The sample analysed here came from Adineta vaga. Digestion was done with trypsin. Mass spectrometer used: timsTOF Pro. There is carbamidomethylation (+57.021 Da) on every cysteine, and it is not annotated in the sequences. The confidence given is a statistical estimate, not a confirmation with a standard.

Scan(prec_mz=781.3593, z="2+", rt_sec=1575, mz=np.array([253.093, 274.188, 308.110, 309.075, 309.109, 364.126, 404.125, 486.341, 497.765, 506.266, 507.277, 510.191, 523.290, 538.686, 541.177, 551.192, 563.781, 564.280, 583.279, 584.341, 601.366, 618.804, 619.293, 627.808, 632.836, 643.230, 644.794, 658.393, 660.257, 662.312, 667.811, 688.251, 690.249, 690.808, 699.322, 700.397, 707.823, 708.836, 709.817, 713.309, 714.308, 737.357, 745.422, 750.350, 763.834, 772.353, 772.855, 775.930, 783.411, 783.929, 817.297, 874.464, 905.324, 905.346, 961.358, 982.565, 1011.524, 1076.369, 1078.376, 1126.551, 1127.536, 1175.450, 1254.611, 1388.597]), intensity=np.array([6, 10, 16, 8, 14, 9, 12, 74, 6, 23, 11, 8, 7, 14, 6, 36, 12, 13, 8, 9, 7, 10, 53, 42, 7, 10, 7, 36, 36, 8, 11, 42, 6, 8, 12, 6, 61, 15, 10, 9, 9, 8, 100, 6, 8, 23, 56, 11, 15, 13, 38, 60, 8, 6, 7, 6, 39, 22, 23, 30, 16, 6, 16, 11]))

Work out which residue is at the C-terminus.
R (arginine).

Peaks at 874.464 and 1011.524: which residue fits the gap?
They sit 137.060 apart, and that matches histidine (H) (residue mass 137.059).

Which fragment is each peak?
274.188 -> y2 | 486.341 -> y4 | 601.366 -> y5 | 658.393 -> y6 | 745.422 -> y7 | 874.464 -> y8 | 1011.524 -> y9 | 506.266 -> y9++ | 1126.551 -> y10 | 563.781 -> y10++ | 1254.611 -> y11 | 627.808 -> y11++ | 707.823 -> y12++ | 308.110 -> b2 | 551.192 -> b4 | 688.251 -> b5 | 817.297 -> b6 | 961.358 -> b8 | 1076.369 -> b9 | 538.686 -> b9++ | 1175.450 -> b10 | 584.341 -> y5-NH3 | 618.804 -> y11-H2O++ | 619.293 -> y11-NH3++ | 660.257 -> a5 | 772.353 -> precursor-H2O++ | 772.855 -> precursor-NH3++ | 253.093 -> internal DH | 404.125 -> internal CQD | 564.280 -> y10++ 13C

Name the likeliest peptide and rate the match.
FCQDHESGDVLVR (high)

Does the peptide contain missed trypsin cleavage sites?
None present.

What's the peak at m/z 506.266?
The annotation at m/z 506.266 is y9++, which stands for the last 9 residues (HESGDVLVR), charge 2+.